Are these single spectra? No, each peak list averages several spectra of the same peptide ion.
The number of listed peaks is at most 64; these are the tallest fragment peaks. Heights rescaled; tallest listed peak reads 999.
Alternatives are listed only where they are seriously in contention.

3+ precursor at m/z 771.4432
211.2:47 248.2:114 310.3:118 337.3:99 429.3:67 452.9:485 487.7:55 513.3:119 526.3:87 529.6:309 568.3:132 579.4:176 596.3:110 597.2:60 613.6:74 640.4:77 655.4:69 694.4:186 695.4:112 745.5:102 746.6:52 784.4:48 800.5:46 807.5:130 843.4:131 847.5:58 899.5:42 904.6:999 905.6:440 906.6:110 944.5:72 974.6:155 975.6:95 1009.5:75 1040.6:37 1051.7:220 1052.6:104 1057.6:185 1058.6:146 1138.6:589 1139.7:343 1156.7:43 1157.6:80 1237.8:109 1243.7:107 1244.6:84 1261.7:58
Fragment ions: 337.3 y3, 579.4 y5, 694.4 y6, 807.5 y7, 904.6 y8, 452.9 y8^2+, 1051.7 y9, 526.3 y9^2+, 1138.6 y10, 1237.8 y11, 784.4 y14^2+, 745.5 b7, 974.6 b9, 487.7 b9^2+, 1261.7 b12, 248.2 y2-H2O, 1040.6 y19-H2O^2+, 1057.6 b10-H2O, 529.6 b10-H2O^2+, 1156.7 b11-H2O, 1243.7 b12-H2O, 746.6 b7 isotope, 905.6 y8 isotope, 975.6 b9 isotope, 1052.6 y9 isotope, 1058.6 b10-H2O isotope, 1139.7 y10 isotope, 1244.6 b12-H2O isotope
Ranking: {"ITL[Label:13C(6)]KPGETQTVSFPIDIEAL[Label:13C(6)]K": 0.99}
PTMs: a heavy SILAC label on L3 and a heavy SILAC label on L20
Chemical formula: C93[13C]12H174N24O33
Cleavages seen: 10 of 20
Species: Escherichia coli
Residues whose order the peaks leave open: I1-E7, T8-Q9, I17-E18, A19-K21

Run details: Organism of origin: Escherichia coli. Spectra were acquired by HCD fragmentation. Fragment tolerance: 0.5 m/z.